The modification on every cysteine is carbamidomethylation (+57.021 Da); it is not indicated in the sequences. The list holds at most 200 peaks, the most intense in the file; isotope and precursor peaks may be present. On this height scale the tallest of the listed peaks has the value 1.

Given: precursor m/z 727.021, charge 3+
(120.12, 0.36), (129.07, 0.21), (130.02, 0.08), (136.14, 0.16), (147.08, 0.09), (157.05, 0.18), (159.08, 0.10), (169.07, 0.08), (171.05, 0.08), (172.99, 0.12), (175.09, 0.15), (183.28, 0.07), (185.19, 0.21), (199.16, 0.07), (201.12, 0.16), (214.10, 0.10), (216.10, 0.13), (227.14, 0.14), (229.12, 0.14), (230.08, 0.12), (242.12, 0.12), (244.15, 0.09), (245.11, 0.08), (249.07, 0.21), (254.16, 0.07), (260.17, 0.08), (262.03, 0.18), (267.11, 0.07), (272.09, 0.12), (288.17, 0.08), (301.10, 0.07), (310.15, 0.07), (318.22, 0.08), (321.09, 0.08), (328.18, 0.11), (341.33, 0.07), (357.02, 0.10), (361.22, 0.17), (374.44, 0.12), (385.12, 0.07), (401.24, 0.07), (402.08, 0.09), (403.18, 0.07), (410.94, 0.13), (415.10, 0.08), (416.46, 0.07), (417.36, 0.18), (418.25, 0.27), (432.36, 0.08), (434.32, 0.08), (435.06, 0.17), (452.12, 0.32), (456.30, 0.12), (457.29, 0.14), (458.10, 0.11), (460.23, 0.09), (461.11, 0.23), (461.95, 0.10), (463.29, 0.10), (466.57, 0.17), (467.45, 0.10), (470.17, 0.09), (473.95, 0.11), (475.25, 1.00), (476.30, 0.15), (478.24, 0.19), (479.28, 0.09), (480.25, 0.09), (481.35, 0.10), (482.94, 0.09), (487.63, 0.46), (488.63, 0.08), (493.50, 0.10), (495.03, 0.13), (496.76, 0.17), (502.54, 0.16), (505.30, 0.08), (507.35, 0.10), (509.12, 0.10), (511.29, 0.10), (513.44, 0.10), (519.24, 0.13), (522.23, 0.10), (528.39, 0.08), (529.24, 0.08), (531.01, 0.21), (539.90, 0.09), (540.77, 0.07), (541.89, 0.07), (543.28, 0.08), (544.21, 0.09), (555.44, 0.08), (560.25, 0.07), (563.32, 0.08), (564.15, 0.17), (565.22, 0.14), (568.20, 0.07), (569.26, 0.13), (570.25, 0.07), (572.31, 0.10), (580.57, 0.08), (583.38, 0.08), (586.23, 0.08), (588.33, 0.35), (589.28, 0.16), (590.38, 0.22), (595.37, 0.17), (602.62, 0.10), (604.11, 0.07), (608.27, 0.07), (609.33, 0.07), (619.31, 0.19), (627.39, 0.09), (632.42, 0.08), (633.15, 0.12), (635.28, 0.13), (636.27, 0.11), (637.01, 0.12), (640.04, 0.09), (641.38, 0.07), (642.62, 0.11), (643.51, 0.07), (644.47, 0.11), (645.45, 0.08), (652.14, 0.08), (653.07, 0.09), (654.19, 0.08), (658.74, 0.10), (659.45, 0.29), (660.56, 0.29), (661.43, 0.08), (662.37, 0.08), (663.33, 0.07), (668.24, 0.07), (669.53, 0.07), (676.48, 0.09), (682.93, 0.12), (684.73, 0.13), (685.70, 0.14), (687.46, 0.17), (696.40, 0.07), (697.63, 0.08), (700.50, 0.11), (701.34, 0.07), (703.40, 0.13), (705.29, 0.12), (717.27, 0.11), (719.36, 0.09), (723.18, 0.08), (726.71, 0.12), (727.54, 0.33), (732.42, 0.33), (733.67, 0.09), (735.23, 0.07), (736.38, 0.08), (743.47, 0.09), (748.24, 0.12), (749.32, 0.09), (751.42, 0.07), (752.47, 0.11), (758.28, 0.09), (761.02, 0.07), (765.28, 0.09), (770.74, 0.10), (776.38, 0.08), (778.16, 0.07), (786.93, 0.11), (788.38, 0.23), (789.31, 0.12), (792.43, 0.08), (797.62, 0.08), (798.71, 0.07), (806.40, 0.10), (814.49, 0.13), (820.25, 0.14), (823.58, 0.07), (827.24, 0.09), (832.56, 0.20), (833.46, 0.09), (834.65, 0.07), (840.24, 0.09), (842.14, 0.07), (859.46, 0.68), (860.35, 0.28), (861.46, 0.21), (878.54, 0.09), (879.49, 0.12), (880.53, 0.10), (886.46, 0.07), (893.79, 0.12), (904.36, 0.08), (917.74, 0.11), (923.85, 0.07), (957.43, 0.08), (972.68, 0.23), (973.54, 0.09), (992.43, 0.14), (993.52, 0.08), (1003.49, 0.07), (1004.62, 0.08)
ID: TM(ox)WEAGQTASQIAEALGGVSR (confident)
Elemental formula: C91H147N27O33S | Bond coverage: 13 of 20
Matched peaks:
ion	m/z
y5	475.25
y9	859.46
y6	588.33
y7	659.45
y9 13C	860.35
y4	418.25
y8	788.38
b2	249.07
b4	564.15
y3	361.22
y6 13C	589.28
y1	175.09
y5 13C	476.30
b9	992.43
b7	820.25
b5	635.28
y8 13C	789.31
W immonium	159.08
b9 13C	993.52
b8-NH3	904.36
y4-NH3	401.24
y7-H2O	641.38

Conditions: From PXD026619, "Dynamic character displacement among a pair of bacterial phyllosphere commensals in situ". Species in the dataset: Rhizobium sp. Leaf68 and Sphingomonas sp. Leaf257. Digestion of the proteins employed trypsin. Which instrument and fragmentation? Orbitrap Fusion and HCD. Fragment masses are of low resolution, good to about 0.5 m/z.